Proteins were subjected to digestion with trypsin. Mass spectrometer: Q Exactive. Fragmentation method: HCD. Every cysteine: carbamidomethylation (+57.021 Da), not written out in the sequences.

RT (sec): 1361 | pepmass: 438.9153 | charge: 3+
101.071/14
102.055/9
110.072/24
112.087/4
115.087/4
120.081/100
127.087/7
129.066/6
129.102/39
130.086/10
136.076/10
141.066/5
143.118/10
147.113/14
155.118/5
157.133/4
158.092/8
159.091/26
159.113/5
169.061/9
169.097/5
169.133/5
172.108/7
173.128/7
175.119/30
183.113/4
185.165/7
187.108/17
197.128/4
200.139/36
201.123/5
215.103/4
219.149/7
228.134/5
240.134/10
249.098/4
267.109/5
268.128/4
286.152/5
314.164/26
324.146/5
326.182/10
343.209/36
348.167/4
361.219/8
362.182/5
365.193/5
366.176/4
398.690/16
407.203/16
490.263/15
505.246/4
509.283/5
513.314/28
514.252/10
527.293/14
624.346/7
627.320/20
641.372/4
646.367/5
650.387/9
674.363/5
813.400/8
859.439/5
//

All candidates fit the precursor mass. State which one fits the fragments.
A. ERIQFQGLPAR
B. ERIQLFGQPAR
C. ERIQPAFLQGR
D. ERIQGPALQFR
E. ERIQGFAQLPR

A, i.e. ERIQFQGLPAR.

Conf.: 99%
Fragment ions:
ion	m/z
imm. Q	101.071
a1	102.055
imm. R-17	112.087
imm. F	120.081
y1-17	158.092
y3(2+)	172.108
y1	175.119
b2	286.152
y3-17	326.182
y3	343.209
b4-18	509.283
y5	513.314
b4	527.293
y6-17	624.346
y6	641.372
a5	646.367
b5	674.363
b7	859.439
Probable co-eluting peptide: EGVDVWHESVR (3+, m/z 438.21): y3 361.219, y4 490.263, y5 627.320, y6 813.400